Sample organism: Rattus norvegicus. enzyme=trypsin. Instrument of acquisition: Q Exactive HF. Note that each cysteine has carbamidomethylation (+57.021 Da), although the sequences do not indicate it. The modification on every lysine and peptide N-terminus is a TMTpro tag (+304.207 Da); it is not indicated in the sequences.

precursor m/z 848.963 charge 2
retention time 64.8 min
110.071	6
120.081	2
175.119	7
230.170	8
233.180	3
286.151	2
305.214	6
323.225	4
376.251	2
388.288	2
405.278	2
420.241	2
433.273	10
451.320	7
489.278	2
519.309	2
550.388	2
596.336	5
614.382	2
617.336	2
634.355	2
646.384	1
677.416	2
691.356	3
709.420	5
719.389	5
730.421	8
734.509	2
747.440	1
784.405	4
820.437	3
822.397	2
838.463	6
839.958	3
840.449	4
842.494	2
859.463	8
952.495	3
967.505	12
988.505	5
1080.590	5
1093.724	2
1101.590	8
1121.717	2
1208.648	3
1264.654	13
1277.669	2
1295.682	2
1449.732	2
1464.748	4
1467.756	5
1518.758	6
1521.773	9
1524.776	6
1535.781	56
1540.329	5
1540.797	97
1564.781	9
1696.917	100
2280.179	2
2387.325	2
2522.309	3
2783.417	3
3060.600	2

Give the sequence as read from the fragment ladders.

The neutral mass calculated from the precursor m/z 848.963 and charge 2+ is 1695.911 Da.

y ladder (C-terminus first), start = water + proton (19.018):
y1 175.119: +156.101 = R
y? 489.278: +314.159 = an open gap
y? 617.336: +128.058 = Q
y? 730.421: +113.085 = L/I
y? 859.463: +129.042 = E
y? 988.505: +129.042 = E
y? 1101.590: +113.085 = L/I
y? 1264.654: +163.064 = Y
Last y ion to MH+: 432.26 = Q with the terminal +304.21

b ions in order from the N-terminus, measured from a proton (1.007):
b1 433.273: +432.266 = Q with the terminal +304.21
b2 596.336: +163.063 = Y
b3 709.420: +113.084 = L/I
b4 838.463: +129.043 = E
b5 967.505: +129.042 = E
b6 1080.590: +113.085 = L/I
b7 1208.648: +128.058 = Q
b8 1295.682: +87.034 = S
Beyond the last b ion, up to the whole peptide (MH+, less water): 383.23 = an open gap

Joining the ladders at b 1295.682 and y 175.119: 227.12 = maybe A + R, or L/I + N, or Q + V; order not shown

Reading, N- to C-terminus: QYLEELQS<gap 227.12>R (unresolved stretches are given as masses). Leu and Ile weigh the same, so both are written L.

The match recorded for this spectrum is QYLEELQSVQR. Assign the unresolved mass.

227.12 Da is VQ, whose residues add up to 227.127.
Whole peptide: calculated 1695.912 Da, measured 1695.911.

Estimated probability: 99%
Fragment assignments:
175.119: y1
286.151: y2-NH3
305.214: cleaved tag
405.278: a1
433.273: b1
489.278: y4
596.336: b2
617.336: y5
709.420: b3
730.421: y6
838.463: b4
839.958: precursor-H2O++
840.449: precursor-NH3++
859.463: y7
967.505: b5
988.505: y8
1080.590: b6
1101.590: y9
1208.648: b7
1264.654: y10
1277.669: b8-H2O
1295.682: b8
1696.917: precursor